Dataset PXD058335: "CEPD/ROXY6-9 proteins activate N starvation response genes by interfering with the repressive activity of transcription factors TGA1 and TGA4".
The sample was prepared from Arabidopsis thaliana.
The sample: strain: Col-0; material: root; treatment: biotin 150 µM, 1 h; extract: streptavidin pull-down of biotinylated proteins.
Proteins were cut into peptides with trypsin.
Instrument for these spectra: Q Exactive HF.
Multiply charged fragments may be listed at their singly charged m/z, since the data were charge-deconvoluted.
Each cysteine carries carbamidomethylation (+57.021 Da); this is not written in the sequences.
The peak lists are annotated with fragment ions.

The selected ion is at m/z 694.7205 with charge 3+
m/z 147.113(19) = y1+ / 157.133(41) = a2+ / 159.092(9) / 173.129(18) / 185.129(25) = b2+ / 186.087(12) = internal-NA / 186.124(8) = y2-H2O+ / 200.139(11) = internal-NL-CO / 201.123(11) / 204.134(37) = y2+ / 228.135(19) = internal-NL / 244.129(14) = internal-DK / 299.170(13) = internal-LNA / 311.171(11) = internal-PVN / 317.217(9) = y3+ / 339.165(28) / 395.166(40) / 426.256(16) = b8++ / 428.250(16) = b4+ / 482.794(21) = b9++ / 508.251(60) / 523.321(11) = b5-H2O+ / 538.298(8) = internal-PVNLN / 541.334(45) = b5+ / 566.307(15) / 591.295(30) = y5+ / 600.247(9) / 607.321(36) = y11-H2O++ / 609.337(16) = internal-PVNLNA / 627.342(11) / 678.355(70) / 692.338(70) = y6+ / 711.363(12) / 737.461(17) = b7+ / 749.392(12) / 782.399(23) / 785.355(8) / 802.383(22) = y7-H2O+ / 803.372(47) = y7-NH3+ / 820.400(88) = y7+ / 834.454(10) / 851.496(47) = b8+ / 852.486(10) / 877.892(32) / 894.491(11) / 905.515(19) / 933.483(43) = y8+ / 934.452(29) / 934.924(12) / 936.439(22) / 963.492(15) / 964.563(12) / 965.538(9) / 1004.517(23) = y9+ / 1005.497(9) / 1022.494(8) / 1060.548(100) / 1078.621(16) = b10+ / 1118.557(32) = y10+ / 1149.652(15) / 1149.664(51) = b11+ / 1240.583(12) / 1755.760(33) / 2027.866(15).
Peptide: ALDKLPVNLNALQTCNIGK (99%)
Modified residues: only the fixed ones
Precursor error: +4.5 ppm
Intensity explained: 56%
Cleavages seen: 14 of 18
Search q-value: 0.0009
Precursor neutral mass: 2081.140 Da
Order not fixed by the main ion series: A1-L2, D3-K4, P6-V7, C15-N16